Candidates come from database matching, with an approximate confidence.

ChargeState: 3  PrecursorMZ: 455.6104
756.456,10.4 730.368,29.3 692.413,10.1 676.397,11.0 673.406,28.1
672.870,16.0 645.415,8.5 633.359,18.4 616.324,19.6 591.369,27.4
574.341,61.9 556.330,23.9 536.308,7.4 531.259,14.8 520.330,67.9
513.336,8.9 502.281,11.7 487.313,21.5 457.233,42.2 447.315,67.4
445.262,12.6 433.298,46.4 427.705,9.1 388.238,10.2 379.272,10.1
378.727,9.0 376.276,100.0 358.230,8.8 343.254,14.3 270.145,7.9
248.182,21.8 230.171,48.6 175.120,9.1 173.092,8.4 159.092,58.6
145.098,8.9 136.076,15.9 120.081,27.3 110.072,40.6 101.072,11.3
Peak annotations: 376.276: y1 +K(+229.16), 433.298: y2 +G, 520.330: y3 +S, 591.369: y4 +A, 692.413: y5 +T, 388.238: b2 +(+229.16)-GT, 487.313: b3 +V, 574.341: b4 +S, 673.406: b5 +V, 556.330: b4-H2O, 756.456: b6-H2O, 645.415: a5, 145.098: internal TA-CO, 173.092: internal TA, 230.171: intact tag
Candidates:
* (+229.16)-GTVSVTASGK(+229.16) [confident, 99%]
Modified residues: a TMT 6/10/11-plex tag on the N-terminus and a TMT 6/10/11-plex tag on K10; Elemental formula: C53[13C]8H107N13[15N]2O19; Calculated mass: 1363.8077 Da; Share of listed intensity explained: 49%; Bond coverage: 8 of 9; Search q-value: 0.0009; Protein: Plasminogen (Plg, Q01177); Neutral mass: 1363.809 Da; Order not shown by the fragments: G1-T2

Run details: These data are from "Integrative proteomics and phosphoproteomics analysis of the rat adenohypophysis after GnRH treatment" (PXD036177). Biological source: Rattus norvegicus. Experimental condition: material: adenohypophysis; multiplexed conditions: negative control and GnRH (gonadorelin) treated. Protein digestion was performed with trypsin. The mass spectrometer used was Q Exactive HF, with HCD as the fragmentation method.